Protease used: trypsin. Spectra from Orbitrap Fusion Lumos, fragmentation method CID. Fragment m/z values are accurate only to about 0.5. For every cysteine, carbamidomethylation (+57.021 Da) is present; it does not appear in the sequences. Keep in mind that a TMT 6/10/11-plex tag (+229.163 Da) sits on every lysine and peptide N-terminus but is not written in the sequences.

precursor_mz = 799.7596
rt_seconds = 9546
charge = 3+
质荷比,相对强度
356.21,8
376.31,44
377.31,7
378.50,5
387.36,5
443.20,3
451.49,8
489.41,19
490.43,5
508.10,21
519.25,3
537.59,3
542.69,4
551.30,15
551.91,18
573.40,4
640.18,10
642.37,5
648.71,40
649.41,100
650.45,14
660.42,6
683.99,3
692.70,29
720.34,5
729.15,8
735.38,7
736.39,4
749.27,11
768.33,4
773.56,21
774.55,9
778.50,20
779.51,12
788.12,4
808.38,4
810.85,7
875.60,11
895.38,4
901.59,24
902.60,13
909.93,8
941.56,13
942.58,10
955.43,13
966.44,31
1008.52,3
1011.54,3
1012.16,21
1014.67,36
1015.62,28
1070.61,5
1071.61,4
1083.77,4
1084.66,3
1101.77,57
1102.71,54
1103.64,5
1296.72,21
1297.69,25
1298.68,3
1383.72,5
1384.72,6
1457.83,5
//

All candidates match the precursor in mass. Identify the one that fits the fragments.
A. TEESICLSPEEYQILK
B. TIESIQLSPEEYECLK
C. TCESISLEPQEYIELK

(B)
Matched ions (b and y): 2 for A, 17 for B and 2 for C.

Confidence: confident
Ions assigned:
mz,ion
649.41,y3+
1101.77,b8+
376.31,y1+
648.71,y8++
1014.67,b7+
692.70,y9++
1015.62,b7+ M+1
901.59,b6+
1296.72,y8+
773.56,b5+
508.10,b7++
778.50,y4+
489.41,y2+
551.30,b8++
650.45,y3+ M+1
902.60,b6+ M+1
941.56,y5+
955.43,b14++
779.51,y4+ M+1
749.27,y10++
942.58,y5+ M+1
774.55,b5+ M+1
451.49,b6++
729.15,b11++
377.31,y1+ M+1
660.42,b4+
1070.61,y6+
1383.72,y9+
490.43,y2+ M+1
642.37,b4-H2O+
573.40,b3+
1083.77,b8-H2O+
1071.61,y6+ M+1
1011.54,b15++